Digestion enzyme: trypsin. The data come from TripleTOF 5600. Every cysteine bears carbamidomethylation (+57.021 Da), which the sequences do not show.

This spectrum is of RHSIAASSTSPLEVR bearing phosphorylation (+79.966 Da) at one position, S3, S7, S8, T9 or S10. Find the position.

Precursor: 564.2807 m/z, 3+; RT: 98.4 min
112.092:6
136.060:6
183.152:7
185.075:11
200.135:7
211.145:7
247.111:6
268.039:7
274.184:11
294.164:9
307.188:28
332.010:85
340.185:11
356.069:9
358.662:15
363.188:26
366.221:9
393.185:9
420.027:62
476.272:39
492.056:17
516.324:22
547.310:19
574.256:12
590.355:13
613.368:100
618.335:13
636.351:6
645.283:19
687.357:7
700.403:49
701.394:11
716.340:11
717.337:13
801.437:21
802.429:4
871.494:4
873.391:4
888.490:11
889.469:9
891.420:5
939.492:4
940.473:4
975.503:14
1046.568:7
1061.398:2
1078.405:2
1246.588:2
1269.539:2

Localized to S3: RHS[+79.9663]IAASSTSPLEVR. Checked against b6 2+ at 358.662, b5 at 645.283 and y9 at 975.503: S3 fits, no fit for S7. A modification at S3 accounts for b6 2+ at 358.662, b5 at 645.283 and y9 at 975.503, whereas one at S8 does not. For b6 2+ at 358.662, b5 at 645.283 and y7 at 801.437, S3 gives a match and placement on T9 gives none.

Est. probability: 0.99
Interpreted peaks:
ion	m/z
y2	274.184
y4	516.324
y5	613.368
y5 2+	307.188
y6	700.403
y7	801.437
y8	888.490
y9	975.503
y10	1046.568
b2	294.164
b4	574.256
b5	645.283
b6 2+	358.662
b3-H3PO4	363.188
b4-H3PO4	476.272
b5-H3PO4	547.310
b6-H3PO4	618.335
int. PL-CO	183.152
int. PL	211.145
int. PLE	340.185